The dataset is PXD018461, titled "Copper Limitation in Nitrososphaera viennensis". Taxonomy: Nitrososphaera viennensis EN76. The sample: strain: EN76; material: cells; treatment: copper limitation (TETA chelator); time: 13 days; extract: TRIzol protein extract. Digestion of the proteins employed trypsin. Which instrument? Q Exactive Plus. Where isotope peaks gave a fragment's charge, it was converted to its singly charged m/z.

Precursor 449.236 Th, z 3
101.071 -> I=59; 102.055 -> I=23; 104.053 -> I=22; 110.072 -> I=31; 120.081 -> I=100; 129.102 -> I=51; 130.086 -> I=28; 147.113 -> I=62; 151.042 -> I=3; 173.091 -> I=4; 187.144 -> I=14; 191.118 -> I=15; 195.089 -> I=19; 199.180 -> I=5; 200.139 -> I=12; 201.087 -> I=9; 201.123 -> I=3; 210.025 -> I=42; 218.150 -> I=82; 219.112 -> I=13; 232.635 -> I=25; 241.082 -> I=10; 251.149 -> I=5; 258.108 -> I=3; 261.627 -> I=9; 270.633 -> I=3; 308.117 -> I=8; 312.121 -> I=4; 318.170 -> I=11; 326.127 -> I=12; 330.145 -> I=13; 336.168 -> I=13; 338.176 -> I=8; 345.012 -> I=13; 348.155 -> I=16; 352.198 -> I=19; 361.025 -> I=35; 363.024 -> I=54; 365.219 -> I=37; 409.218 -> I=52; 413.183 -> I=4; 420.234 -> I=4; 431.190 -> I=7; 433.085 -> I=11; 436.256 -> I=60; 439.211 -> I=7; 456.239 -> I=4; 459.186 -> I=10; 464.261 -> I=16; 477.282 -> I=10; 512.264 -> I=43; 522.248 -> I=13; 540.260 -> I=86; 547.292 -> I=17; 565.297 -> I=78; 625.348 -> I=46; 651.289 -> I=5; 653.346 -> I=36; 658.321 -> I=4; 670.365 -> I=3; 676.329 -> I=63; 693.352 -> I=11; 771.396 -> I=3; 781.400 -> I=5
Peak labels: 147.11: y1; 218.15: y2; 365.22: y3; 436.26: y4; 565.30: y5; 693.35: y6; 352.20: b3; 409.22: b4; 540.26: b5; 270.63: b5++; 653.35: b6; 781.40: b7; 129.10: y1-H2O; 130.09: y1-NH3; 200.14: y2-H2O; 201.12: y2-NH3; 547.29: y5-H2O; 676.33: y6-NH3; 338.18: y6-H2O++; 522.25: b5-H2O; 261.63: b5-H2O++; 318.17: b6-H2O++; 187.14: a2; 512.26: a5; 625.35: a6; 173.09: internal-EA-CO; 191.12: internal-AF-CO; 195.09: internal-HG; 201.09: internal-EA; 219.11: internal-AF; 251.15: internal-LH; 258.11: internal-QE; 326.13: internal-HGM; 330.15: internal-EAF-H2O; 348.16: internal-EAF; 439.21: internal-LHGM; 101.07: imm Q; 102.06: imm E; 104.05: imm M; 110.07: imm H; 120.08: imm F
Possible identities:
1. TLHGMLQEAFAK	0.99
Intensity explained: 80%; Source protein: Putative digeranylgeranylglycerophospholipid reductase (NVIE_012510, A0A060HFV5); Protein positions: 471-482; Taxon: Nitrososphaera viennensis; Observed mass: 1344.686 Da; Stretches of unproven order: T1-H3